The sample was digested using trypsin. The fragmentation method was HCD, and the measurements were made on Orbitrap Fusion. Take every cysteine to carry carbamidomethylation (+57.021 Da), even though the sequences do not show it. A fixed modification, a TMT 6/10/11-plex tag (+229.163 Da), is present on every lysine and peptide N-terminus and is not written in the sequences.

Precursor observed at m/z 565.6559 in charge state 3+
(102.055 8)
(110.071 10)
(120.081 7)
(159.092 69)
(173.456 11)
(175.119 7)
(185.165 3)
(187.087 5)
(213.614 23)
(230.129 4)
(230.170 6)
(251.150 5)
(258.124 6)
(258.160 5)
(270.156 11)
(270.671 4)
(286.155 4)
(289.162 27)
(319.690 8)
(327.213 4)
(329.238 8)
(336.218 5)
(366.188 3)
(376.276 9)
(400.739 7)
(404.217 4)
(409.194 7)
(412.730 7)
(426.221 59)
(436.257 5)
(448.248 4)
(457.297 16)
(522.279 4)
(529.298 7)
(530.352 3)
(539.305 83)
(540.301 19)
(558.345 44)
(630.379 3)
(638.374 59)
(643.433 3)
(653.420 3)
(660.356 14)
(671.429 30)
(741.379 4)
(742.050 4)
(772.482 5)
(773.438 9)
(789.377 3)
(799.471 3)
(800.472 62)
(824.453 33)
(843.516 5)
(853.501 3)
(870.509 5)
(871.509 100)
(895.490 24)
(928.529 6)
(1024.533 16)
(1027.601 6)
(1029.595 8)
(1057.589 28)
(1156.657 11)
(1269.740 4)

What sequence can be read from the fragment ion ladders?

The neutral mass of the precursor (m/z 565.6559, 3+) is 1693.946 Da.

We read the y series from the C-terminus, starting from water plus a proton (19.018):
y1 175.119: +156.101 = R
y? 289.162: +114.043 = perhaps N, or G + G
y? 426.221: +137.059 = H
y? 539.305: +113.084 = L/I
y? 638.374: +99.069 = V
y? 824.453: +186.079 = W
y? 895.490: +71.037 = A
y? 1024.533: +129.043 = E
Whole peptide (MH+) minus the last y ion: 670.42 = a stretch that the mass alone does not identify

b series, read from the N-terminus, beginning at a proton (1.007):
b1 329.238: +328.231 = V with the terminal +229.16
b2 457.297: +128.059 = Q
b3 558.345: +101.048 = T
b4 671.429: +113.084 = L/I
b5 800.472: +129.043 = E
b6 871.509: +71.037 = A
b7 1057.589: +186.080 = W
b8 1156.657: +99.068 = V
b9 1269.740: +113.083 = L/I

So far the sequence reads VQTLEAWVLH<gap 114.043>R, with masses in place of the unread parts. Any L could be I.

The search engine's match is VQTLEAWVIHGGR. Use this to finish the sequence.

114.043 = GG (calculated 114.043)
The peptide's calculated mass is 1693.947 Da.

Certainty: almost certain
Explained peaks: b6 at 871.51, y5 at 539.31, imm(W) at 159.09, b5 at 800.47, y4 at 426.22, y6 at 638.37, b3 at 558.35, y7 at 824.45, b4 at 671.43, b7 at 1057.59, y3 at 289.16, y8 at 895.49, y4²⁺ at 213.61, b2 at 457.30, y9 at 1024.53, b8 at 1156.66, y5²⁺ at 270.16, imm(H) at 110.07, imm(E) at 102.06, a7 at 1029.60, y6²⁺ at 319.69, b1 at 329.24, y1 at 175.12, y4-NH3 at 409.19, y7²⁺ at 412.73, int AW at 258.12, intact tag at 230.17, int WV-CO at 258.16, a6 at 843.52, int IH at 251.15, a5 at 772.48, y8²⁺ at 448.25, b9 at 1269.74, y7-NH3²⁺ at 404.22, y5-NH3 at 522.28, int WV at 286.16, int AW-CO at 230.13, a4 at 643.43, b4-H2O at 653.42, a3 at 530.35, b6-H2O at 853.50